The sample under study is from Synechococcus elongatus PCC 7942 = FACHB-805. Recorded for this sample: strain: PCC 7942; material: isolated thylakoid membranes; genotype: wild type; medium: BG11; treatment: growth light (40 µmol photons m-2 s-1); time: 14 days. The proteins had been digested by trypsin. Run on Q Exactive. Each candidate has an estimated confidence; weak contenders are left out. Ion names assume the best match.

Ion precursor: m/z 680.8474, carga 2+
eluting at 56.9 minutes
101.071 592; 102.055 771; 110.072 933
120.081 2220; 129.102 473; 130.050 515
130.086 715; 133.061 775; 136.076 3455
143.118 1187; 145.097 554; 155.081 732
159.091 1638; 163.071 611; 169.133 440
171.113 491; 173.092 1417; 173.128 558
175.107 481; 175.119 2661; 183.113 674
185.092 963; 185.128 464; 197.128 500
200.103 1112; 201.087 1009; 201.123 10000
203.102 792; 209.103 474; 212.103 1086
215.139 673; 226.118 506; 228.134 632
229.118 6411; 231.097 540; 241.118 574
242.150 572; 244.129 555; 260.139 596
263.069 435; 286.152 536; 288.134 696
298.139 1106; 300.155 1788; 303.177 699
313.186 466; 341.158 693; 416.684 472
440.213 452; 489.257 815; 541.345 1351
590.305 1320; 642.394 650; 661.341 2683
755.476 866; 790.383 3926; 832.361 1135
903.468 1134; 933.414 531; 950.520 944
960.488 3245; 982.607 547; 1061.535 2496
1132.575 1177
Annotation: {"Q immonium": 101.071, "E immonium": 102.055, "int. GI-CO": 143.118, "int. AT-CO": 145.097, "int. AT-H2O": 155.081, "W immonium": 159.091, "int. GI": 171.113, "int. AT": 173.092, "y1": 175.119, "int. LA": 185.128, "int. EA": 201.087, "a2": 201.123, "b2": 229.118, "int. TW-CO": 260.139, "y2-NH3": 286.152, "int. TW": 288.134, "b3": 300.155, "y2": 303.177, "b5-H2O": 440.213, "y3": 489.257, "y4": 590.305, "y5": 661.341, "y6": 790.383, "y7": 903.468, "y8": 960.488, "y9": 1061.535, "y10": 1132.575}
Proposed peptides:
#1 DLATGIEATWQR, confident
Chemical formula: C59H93N17O20
Precursor error: +1.4 ppm
Intensity explained: 62%
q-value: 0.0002